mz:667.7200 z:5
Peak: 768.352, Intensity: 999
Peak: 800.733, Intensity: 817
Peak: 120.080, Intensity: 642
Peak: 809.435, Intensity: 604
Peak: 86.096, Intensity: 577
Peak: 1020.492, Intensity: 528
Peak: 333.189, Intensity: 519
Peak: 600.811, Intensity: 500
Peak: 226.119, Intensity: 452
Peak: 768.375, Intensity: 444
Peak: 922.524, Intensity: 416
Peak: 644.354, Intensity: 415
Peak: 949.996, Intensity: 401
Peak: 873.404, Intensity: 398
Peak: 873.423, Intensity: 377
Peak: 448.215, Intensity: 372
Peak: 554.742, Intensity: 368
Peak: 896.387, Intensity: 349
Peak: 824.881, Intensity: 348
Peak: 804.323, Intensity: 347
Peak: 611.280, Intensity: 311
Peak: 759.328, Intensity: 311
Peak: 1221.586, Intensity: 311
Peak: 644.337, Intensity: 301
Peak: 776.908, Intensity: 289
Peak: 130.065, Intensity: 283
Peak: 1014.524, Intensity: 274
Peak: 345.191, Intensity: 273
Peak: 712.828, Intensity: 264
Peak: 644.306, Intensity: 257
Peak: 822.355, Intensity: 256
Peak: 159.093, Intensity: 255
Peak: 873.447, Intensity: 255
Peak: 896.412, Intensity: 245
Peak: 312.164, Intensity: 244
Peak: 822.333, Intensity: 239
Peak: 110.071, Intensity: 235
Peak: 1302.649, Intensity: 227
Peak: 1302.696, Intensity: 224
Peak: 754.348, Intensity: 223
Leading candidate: SGTIC(cam)SSELPGAFEAAGFHLNEHLYNMIIR
Match confidence: 90%
Not ruled out: nothing close
Modified residues: carbamidomethylation on C5
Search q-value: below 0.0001
Order not fixed by the main ion series: S1-E8, G11-F13, A15-F18, H19-L20, N21-H23, Y25-R30
Assignments: y6+ = 809.435; y7+ = 922.524; y10+ = 1302.649; y12++ = 776.908; y16++ = 949.996; y17++ = 1014.524; y20+++ = 768.375; y21+++ = 800.733; b8+ = 822.333; b8-H2O+ = 804.323; int. PGA = 226.119; imm L/I = 86.096; imm H = 110.071; imm F = 120.080

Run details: Derived from Homo sapiens. The digestion used trypsin. Measured on TripleTOF 5600.